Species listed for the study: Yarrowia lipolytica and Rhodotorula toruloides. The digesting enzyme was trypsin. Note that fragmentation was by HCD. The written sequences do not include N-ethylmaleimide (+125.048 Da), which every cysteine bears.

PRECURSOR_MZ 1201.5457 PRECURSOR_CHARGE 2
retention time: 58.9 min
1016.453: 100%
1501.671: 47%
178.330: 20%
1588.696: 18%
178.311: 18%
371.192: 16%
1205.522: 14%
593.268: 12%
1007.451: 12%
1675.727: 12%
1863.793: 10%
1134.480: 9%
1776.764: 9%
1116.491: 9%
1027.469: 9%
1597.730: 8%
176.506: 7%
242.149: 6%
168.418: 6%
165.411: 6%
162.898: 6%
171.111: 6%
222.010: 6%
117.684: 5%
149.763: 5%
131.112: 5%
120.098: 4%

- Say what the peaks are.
  y5 at 593.268, y10 at 1134.480, y11 at 1205.522, y14 at 1501.671, y15 at 1588.696, y16 at 1675.727, y17 at 1776.764, y18 at 1863.793, y20^2+ at 1016.453, y22^2+ at 1116.491, b2 at 171.111, b3 at 242.149, b4 at 371.192, b21^2+ at 1027.469, y20-H2O^2+ at 1007.451

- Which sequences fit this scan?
  VAAEPASTSSPAQAESSTHPFSGW
Est. probability: 99%